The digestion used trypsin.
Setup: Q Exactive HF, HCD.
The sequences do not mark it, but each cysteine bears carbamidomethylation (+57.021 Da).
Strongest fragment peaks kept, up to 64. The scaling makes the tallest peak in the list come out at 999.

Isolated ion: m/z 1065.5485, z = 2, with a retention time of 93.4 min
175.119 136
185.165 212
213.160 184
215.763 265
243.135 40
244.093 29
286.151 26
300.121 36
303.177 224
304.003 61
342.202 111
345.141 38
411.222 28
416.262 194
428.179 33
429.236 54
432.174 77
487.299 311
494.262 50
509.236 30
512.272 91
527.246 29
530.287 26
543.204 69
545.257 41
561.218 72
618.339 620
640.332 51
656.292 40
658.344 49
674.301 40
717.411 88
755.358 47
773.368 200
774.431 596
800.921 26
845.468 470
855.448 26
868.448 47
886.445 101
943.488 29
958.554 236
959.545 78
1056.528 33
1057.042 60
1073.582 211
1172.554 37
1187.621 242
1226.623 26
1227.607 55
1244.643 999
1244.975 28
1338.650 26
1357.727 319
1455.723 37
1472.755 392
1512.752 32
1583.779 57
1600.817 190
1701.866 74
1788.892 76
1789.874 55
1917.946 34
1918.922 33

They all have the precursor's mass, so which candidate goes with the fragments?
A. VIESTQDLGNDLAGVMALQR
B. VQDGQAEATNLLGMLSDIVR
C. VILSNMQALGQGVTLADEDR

A (VIESTQDLGNDLAGVMALQR).

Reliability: near certain
Ions assigned: 175.12 y(1), 185.17 a(2), 213.16 b(2), 243.14 int(IE), 244.09 int(QD), 286.15 y(2)-17, 303.18 y(2), 342.20 b(3), 345.14 int(TQD), 411.22 b(4)-18, 416.26 y(3), 429.24 b(4), 432.17 int(STQD), 487.30 y(4), 512.27 b(5)-18, 530.29 b(5), 618.34 y(5), 640.33 b(6)-18, 658.34 b(6), 717.41 y(6), 755.36 b(7)-18, 773.37 b(7), 774.43 y(7), 845.47 y(8), 868.45 b(8)-18, 886.45 b(8), 958.55 y(9), 1057.04 precursor-17^2, 1073.58 y(10), 1172.55 b(11), 1187.62 y(11), 1226.62 y(12)-18, 1227.61 y(12)-17, 1244.64 y(12), 1338.65 b(13)-18, 1357.73 y(13), 1455.72 y(14)-17, 1472.76 y(14), 1512.75 b(15), 1583.78 y(15)-17, 1600.82 y(15), 1701.87 y(16), 1788.89 y(17), 1917.95 y(18)